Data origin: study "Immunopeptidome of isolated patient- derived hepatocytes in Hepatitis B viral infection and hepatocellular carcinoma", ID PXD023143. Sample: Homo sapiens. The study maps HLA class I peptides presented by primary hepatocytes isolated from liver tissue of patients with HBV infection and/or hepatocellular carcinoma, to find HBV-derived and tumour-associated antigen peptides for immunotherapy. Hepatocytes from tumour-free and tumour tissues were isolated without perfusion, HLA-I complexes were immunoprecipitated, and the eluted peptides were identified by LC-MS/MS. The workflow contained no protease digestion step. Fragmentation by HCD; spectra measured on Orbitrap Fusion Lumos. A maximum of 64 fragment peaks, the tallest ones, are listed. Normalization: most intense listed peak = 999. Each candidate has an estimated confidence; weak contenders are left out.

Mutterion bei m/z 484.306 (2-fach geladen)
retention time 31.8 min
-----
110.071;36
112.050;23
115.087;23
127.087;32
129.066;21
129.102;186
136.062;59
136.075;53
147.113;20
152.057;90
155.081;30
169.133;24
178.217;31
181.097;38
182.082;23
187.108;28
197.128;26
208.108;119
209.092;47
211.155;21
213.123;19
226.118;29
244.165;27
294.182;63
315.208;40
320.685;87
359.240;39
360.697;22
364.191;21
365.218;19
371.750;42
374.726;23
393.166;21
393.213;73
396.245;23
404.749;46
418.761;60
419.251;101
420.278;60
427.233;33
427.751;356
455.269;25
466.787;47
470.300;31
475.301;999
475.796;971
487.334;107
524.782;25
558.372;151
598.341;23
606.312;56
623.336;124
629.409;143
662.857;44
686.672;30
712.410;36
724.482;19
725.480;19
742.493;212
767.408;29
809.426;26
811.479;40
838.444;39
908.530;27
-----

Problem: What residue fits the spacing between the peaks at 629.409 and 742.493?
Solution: A difference of 113.084 is observed; it matches leucine or isoleucine (L/I), residue mass 113.084.

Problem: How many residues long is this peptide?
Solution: 9 residues long.

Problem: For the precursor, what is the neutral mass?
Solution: Multiplying (m/z − 1.00728) by 2 gives a neutral mass of 966.597 Da.

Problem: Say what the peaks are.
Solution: 359.240: y3; 487.334: y4; 558.372: y5; 629.409: y6; 315.208: y6^2+; 742.493: y7; 371.750: y7^2+; 420.278: y8^2+; 226.118: b2; 418.761: b8^2+; 208.108: b2-H2O; 209.092: b2-NH3; 393.213: b4-NH3; 374.726: b7-NH3^2+; 475.301: precursor-H2O^2+; 475.796: precursor-NH3^2+

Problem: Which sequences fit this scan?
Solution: QPLAAKRAL
Match probability: 99%

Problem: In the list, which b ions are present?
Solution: b2 and b8.

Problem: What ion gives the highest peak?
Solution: At m/z 475.301 the ion is precursor-H2O^2+, which denotes the whole peptide after loss of water.

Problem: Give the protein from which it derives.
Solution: Transmembrane protein with metallophosphoesterase domain (TMPPE, Q6ZT21), residues 370 to 378.